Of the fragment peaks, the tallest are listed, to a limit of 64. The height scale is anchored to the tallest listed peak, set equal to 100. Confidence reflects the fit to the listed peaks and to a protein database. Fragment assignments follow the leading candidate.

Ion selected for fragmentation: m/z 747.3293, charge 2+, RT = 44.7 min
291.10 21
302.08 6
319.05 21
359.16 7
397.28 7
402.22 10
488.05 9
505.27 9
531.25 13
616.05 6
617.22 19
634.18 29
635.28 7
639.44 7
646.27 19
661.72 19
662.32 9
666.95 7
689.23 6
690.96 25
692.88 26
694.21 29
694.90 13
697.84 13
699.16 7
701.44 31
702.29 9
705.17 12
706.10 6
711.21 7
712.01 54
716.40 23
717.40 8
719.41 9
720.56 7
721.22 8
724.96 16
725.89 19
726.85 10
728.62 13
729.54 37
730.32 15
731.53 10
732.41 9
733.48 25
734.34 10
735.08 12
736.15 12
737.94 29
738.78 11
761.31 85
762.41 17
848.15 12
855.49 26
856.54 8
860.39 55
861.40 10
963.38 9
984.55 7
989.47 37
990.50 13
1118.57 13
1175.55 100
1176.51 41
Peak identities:
1175.55  y10
761.31  y6
860.39  y7
1176.51  y10 M+1
989.47  y8
634.18  b5
291.10  a2
319.05  b2
646.27  y5
617.22  b5-17
762.41  y6 M+1
531.25  y4
1118.57  y9
990.50  y8 M+1
861.40  y7 M+1
402.22  y3
505.27  b4
963.38  b8
359.16  b3-17
635.28  b5 M+1
302.08  b2-17
First choice: (+57.02)-NFGEEVDDENLR (60%)
Observed mass: 1492.644 Da

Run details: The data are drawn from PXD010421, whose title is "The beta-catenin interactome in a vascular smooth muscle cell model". The sample was obtained from Rattus norvegicus. The sample: strain: A10 (ATCC CRL-1476); material: aortic vascular smooth muscle cells; medium: high glucose DMEM with 10% fetal bovine serum; treatment: rabbit serum control pull-down; extract: immunoprecipitate eluate. Peptides were generated by digestion with trypsin. Instrument used: LTQ Orbitrap Elite. Fragmentation used: CID. Fragment masses are of low resolution, good to about 0.5 m/z.